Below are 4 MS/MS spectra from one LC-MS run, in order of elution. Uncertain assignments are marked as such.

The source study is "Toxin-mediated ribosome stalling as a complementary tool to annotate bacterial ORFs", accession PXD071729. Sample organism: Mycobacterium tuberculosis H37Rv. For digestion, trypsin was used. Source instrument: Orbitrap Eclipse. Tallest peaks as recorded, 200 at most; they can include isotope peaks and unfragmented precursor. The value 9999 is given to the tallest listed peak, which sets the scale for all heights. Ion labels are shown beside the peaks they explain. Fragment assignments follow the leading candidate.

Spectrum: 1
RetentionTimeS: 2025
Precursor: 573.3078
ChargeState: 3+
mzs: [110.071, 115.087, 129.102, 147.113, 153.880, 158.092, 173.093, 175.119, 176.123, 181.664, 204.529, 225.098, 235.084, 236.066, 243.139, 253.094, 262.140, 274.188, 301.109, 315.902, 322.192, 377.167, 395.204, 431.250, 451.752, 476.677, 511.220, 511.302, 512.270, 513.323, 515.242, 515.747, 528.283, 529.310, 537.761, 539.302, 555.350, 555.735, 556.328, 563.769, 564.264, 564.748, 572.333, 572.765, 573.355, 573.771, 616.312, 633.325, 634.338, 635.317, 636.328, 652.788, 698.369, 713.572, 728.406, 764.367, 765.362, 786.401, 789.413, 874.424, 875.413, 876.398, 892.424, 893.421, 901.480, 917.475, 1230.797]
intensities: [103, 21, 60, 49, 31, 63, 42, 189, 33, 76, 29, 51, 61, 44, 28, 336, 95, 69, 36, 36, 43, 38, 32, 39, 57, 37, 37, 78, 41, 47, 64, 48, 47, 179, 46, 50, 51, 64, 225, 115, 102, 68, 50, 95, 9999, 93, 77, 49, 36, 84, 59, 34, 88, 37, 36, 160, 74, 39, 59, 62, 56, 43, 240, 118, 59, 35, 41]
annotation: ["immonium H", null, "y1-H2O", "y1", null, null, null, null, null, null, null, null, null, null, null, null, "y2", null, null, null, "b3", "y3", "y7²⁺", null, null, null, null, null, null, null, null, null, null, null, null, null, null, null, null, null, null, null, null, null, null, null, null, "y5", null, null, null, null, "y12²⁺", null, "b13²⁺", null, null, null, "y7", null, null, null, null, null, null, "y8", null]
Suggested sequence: LAHHLIDQGVQKDDK isolated at M+1
Confidence: 90%
Other contenders: -
Bonds covered: 7 of 14
Protein: Medium/long-chain-fatty-acid--CoA/3-oxocholest-4-en-26-oate--CoA ligase (fadD19, P9WQ51)
Residues: 43-57
Order taken from the database: L1-H3, H4-D7, G9-V10, Q11-K12

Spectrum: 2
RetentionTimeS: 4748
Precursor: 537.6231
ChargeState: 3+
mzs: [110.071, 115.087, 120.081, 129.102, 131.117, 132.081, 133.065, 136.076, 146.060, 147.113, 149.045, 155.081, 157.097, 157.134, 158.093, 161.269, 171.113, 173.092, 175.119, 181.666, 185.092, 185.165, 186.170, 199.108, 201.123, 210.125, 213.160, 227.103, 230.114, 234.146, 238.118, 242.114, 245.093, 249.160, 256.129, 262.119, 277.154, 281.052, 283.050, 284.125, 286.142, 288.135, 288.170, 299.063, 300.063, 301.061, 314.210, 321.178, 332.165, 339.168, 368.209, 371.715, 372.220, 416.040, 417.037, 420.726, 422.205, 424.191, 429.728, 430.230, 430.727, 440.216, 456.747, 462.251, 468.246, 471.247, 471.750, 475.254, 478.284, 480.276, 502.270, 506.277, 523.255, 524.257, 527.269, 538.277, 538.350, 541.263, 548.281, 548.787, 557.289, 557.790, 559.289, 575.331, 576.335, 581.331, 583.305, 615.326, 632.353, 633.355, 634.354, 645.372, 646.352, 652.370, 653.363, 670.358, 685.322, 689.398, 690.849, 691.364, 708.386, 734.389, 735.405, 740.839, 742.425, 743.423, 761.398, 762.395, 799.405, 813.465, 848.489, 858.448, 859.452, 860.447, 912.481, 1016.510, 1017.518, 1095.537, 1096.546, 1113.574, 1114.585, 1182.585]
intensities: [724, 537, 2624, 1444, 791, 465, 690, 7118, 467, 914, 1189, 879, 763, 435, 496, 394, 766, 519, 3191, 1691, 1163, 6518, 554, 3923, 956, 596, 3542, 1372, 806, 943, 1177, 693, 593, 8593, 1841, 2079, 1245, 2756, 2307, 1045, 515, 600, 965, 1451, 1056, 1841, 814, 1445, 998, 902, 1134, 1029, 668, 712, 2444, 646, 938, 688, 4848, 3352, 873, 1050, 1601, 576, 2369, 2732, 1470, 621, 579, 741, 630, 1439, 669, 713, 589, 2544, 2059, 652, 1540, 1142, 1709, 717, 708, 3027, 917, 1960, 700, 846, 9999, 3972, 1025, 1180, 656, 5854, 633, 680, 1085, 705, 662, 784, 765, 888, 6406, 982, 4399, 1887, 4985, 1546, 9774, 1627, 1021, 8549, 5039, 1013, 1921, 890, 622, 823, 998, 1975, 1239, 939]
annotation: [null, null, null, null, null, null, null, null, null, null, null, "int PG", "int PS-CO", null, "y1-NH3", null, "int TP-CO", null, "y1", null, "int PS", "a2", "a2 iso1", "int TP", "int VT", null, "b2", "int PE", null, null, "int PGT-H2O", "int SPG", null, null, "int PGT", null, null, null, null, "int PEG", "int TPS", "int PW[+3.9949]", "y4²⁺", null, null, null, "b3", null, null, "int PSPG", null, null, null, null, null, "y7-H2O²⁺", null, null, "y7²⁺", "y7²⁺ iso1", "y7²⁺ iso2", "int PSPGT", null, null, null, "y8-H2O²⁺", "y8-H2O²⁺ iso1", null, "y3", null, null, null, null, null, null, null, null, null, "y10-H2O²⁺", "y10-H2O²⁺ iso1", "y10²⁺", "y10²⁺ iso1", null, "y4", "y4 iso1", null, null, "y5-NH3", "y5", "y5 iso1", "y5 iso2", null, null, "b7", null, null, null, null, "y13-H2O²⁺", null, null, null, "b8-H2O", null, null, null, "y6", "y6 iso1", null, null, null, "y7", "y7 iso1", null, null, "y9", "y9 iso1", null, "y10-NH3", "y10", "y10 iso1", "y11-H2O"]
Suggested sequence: IVTPSPGTPEGPW[+3.9949]LR
Confidence: 85%
Other contenders: anything else - 15%
Error: +0.7 ppm
Bonds covered: 11 of 14
Protein: Long-chain-fatty-acid--AMP ligase FadD28 (fadD28, P9WQ59)
Residues: 429-443
Order taken from the database: I1-V2, P4-S5, W13-L14

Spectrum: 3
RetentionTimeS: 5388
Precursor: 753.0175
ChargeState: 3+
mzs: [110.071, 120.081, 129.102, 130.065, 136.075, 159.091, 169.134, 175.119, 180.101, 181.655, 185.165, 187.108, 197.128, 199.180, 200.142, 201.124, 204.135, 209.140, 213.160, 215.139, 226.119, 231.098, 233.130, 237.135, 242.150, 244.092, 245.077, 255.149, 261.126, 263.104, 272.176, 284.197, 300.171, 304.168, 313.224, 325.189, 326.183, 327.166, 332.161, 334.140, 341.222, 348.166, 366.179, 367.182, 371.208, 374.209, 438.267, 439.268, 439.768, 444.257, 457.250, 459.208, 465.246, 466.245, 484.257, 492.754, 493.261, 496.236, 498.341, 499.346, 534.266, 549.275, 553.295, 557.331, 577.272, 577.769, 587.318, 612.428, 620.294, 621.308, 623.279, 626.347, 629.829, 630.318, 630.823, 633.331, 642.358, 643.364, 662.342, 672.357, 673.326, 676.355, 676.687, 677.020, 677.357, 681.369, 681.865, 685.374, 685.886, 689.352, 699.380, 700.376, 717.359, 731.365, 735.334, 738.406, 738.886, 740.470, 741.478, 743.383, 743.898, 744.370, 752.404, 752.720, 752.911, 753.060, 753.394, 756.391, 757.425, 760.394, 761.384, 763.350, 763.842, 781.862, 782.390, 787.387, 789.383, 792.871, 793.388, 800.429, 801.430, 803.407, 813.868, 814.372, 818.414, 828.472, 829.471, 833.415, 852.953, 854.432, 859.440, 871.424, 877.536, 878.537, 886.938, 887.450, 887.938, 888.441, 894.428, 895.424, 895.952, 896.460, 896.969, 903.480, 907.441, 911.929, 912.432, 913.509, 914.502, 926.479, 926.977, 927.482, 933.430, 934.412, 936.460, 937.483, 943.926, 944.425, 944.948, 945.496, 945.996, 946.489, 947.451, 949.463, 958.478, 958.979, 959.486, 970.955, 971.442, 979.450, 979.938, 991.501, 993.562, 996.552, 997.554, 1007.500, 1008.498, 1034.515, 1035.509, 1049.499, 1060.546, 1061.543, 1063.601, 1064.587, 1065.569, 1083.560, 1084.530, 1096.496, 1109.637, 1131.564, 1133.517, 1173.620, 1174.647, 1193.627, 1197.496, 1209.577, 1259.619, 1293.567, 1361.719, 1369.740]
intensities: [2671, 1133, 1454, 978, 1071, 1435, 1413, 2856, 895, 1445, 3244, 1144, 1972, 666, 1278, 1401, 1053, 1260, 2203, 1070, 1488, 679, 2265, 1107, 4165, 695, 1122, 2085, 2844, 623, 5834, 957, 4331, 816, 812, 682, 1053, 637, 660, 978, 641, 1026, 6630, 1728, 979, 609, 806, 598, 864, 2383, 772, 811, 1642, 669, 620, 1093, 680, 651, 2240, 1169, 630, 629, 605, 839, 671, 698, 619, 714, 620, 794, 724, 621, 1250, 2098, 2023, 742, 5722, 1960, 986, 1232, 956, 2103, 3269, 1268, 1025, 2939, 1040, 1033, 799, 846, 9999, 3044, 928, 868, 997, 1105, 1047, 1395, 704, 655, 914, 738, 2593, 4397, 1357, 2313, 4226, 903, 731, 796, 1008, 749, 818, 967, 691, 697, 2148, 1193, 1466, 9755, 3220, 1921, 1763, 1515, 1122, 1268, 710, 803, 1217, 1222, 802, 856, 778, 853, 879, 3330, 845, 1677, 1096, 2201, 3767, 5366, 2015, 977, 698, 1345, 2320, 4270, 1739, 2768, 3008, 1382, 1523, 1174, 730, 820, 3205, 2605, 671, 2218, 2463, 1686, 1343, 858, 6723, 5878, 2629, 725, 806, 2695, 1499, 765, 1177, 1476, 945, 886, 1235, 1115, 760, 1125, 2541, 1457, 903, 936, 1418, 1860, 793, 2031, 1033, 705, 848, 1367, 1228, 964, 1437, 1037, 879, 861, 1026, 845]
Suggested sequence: not identified

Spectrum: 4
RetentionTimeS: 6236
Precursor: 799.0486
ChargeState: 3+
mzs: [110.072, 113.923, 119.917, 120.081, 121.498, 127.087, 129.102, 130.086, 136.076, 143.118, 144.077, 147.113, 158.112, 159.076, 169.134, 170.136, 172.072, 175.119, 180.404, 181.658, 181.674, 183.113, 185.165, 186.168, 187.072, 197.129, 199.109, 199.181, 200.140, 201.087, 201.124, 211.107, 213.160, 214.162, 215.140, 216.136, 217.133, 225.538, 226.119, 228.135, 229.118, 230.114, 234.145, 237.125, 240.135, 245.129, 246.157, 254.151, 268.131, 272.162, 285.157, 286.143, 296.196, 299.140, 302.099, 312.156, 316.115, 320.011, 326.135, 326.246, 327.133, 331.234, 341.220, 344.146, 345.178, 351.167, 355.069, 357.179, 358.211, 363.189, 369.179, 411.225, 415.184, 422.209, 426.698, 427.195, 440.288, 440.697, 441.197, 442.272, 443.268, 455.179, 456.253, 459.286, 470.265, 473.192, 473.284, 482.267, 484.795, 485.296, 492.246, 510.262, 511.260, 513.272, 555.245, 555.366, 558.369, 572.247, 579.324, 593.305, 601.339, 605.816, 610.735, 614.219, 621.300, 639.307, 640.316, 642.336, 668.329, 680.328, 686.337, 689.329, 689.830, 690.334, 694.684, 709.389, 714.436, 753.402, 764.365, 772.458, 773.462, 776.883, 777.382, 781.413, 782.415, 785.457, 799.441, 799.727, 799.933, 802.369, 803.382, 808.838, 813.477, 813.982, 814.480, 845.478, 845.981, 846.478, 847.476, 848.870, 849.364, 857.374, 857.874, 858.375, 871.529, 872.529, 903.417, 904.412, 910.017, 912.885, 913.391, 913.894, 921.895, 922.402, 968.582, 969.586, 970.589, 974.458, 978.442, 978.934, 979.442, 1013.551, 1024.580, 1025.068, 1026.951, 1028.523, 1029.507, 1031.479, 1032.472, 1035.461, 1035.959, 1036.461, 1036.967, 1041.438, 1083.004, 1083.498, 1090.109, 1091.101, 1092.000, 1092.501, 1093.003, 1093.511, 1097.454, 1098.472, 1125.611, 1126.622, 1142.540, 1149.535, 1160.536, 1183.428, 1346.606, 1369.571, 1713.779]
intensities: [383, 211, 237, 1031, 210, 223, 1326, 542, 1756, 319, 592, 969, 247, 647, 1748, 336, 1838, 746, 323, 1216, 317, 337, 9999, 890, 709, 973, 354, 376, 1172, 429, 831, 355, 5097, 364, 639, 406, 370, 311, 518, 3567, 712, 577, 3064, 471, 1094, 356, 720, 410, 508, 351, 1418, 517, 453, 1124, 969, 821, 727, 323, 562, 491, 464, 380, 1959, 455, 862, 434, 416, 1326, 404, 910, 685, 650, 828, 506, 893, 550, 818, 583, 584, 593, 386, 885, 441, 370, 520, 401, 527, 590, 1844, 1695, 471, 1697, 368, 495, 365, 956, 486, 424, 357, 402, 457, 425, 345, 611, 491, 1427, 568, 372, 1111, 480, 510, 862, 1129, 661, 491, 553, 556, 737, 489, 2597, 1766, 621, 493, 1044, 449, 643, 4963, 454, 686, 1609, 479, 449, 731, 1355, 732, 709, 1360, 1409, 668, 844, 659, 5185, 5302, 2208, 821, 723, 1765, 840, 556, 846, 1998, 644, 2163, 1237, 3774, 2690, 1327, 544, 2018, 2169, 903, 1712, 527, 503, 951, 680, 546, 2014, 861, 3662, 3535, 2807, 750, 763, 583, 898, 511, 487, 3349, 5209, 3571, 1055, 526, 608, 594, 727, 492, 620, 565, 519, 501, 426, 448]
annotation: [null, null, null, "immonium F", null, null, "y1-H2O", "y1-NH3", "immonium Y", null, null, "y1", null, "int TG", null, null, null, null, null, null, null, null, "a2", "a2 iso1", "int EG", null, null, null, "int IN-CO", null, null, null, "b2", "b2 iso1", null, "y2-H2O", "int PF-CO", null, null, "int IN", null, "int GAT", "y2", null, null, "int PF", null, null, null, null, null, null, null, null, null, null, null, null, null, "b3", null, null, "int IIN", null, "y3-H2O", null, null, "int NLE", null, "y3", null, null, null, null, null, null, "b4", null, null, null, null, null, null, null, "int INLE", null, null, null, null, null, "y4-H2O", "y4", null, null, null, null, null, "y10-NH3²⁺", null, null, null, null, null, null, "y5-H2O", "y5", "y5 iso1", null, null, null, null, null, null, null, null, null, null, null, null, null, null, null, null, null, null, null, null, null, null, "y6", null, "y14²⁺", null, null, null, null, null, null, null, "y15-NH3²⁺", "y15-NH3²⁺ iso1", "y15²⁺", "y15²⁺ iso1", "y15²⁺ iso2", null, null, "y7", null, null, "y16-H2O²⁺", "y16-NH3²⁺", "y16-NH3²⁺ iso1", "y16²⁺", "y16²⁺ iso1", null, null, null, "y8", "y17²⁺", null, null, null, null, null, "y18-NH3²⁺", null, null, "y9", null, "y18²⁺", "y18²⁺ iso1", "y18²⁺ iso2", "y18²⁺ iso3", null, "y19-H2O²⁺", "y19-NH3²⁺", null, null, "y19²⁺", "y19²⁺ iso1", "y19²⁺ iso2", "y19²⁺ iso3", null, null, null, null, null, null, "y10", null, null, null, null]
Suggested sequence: VIINLEPFTGEEGATYEFESK plus a sodium ion in place of a proton (+21.982 Da), site not determined
Confidence: 90%
Other contenders: -
Protein: Elongation factor G (fusA, P9WNM7)
Residues: 515-535